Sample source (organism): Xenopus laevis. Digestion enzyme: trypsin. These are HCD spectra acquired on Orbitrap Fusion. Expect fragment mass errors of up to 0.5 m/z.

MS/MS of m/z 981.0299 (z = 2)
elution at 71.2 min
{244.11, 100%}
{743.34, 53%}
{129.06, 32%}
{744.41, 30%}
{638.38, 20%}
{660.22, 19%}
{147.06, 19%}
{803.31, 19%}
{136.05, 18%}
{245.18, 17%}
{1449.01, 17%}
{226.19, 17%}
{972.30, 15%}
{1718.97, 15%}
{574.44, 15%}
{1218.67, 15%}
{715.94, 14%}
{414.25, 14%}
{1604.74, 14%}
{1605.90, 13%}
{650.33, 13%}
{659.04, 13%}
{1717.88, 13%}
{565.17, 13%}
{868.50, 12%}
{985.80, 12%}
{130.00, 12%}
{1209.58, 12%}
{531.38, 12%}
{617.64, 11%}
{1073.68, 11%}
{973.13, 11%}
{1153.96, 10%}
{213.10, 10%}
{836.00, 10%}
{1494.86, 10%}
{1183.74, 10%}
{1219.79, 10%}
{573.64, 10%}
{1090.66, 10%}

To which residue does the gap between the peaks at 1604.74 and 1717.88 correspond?
The residue mass of leucine or isoleucine (L/I) is 113.08, which matches the gap of 113.14.

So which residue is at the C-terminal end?
It is lysine (K).

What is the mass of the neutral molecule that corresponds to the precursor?
Taking the proton mass 1.00728 off the m/z and then multiplying by 2 gives 1960.045 Da.

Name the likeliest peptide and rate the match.
RFNIPDPYSGSTLVGLPK
Probability correct: 0.99

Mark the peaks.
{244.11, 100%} [y(2)]
{743.34, 53%} [b(6)]
{129.06, 32%} [a(1)]
{744.41, 30%} [b(6) iso1]
{638.38, 20%} [none]
{660.22, 19%} [none]
{147.06, 19%} [y(1)]
{803.31, 19%} [none]
{136.05, 18%} [imm Y]
{245.18, 17%} [none]
{1449.01, 17%} [none]
{226.19, 17%} [y(2)-H2O]
{972.30, 15%} [prec-H2O^2]
{1718.97, 15%} [b(16) iso1]
{574.44, 15%} [b(10)^2]
{1218.67, 15%} [y(12)]
{715.94, 14%} [y(14)^2 or b(13)-H2O^2]
{414.25, 14%} [y(4)]
{1604.74, 14%} [b(15)]
{1605.90, 13%} [b(15) iso1]
{650.33, 13%} [none]
{659.04, 13%} [none]
{1717.88, 13%} [b(16)]
{565.17, 13%} [none]
{868.50, 12%} [none]
{985.80, 12%} [none]
{130.00, 12%} [none]
{1209.58, 12%} [none]
{531.38, 12%} [b(4)]
{617.64, 11%} [none]
{1073.68, 11%} [none]
{973.13, 11%} [none]
{1153.96, 10%} [none]
{213.10, 10%} [none]
{836.00, 10%} [none]
{1494.86, 10%} [none]
{1183.74, 10%} [none]
{1219.79, 10%} [y(12) iso1]
{573.64, 10%} [none]
{1090.66, 10%} [none]

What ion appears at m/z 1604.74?
The peak at m/z 1604.74 is assigned to b(15), which represents the first 15 residues (RFNIPDPYSGSTLVG), charge 1+.